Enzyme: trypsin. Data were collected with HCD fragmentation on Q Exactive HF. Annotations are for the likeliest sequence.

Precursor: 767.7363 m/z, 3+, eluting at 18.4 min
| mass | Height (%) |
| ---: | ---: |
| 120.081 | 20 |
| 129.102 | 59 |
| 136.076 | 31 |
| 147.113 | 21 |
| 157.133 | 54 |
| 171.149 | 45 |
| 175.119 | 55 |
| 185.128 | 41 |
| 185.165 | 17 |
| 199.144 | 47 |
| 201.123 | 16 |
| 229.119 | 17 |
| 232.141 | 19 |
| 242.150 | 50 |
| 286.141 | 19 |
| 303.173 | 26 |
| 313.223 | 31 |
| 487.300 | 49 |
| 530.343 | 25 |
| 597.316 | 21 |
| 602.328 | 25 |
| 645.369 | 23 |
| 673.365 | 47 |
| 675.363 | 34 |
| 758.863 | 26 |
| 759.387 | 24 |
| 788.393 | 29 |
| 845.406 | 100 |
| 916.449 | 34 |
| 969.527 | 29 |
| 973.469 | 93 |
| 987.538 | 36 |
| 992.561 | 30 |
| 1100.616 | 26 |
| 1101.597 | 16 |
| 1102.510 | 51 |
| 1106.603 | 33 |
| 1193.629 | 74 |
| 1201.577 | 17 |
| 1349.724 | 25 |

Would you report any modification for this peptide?
No.

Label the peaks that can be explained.
157.133 int. AI-CO, 171.149 a2, 175.119 y1, 185.128 int. AI, 199.144 b2, 201.123 int. VE-CO, 229.119 int. VE, 232.141 y2, 242.150 int. IAG, 286.141 int. VEG, 303.173 y3, 487.300 y5, 602.328 y6, 673.365 y7, 788.393 y8, 845.406 y9, 916.449 y10, 969.527 b9-H2O, 973.469 y11, 987.538 b9, 1100.616 b10, 1102.510 y12, 1201.577 y13

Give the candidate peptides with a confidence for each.
- VVITKDETTIVEGAGDADAIAGR: 99%

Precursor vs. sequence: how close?
Taking 767.7359 as the calculated m/z, the error equals +0.5 ppm.

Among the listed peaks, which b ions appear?
b2, b9 and b10.